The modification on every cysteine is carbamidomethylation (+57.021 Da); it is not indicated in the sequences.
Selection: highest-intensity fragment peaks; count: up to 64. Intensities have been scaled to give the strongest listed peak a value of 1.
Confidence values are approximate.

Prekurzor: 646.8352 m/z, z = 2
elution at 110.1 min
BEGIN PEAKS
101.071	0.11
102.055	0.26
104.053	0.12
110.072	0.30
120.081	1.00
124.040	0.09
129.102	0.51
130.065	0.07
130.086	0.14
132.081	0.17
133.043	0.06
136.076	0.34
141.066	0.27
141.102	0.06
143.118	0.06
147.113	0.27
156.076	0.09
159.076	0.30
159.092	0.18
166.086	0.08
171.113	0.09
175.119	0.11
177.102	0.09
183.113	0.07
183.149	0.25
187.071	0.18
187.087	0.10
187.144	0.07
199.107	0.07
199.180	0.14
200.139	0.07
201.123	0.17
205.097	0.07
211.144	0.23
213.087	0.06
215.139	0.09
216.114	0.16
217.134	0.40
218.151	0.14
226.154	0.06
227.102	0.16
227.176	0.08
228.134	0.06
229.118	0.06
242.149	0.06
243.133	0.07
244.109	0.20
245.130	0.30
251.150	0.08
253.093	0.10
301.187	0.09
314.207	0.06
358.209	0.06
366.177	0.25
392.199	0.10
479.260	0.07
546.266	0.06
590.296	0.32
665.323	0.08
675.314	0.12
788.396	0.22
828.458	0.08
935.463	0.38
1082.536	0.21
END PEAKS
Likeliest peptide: IPFFLENMGPK
Probability correct: 90%
Modified residues: none; Elemental formula: C62H93N13O15S; Precursor error: -5.9 ppm; Bonds covered: 8 of 10; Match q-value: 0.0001; Species: Nematostella vectensis; Measured neutral mass: 1291.656 Da
Labelled peaks:
- 102.055: E immonium
- 104.053: M immonium
- 120.081: F immonium
- 129.102: y1-H2O
- 130.086: y1-NH3
- 147.113: y1
- 183.149: a2
- 211.144: b2
- 226.154: y2-H2O
- 301.187: y3
- 358.209: b3
- 392.199: PFF internal
- 546.266: y5
- 590.296: y10^2+
- 675.314: y6
- 788.396: y7
- 935.463: y8
- 1082.536: y9

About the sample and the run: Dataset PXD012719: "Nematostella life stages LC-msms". Sampled organism(s): Nematostella vectensis. Proteolysis: trypsin. Data were collected with HCD fragmentation on Q Exactive.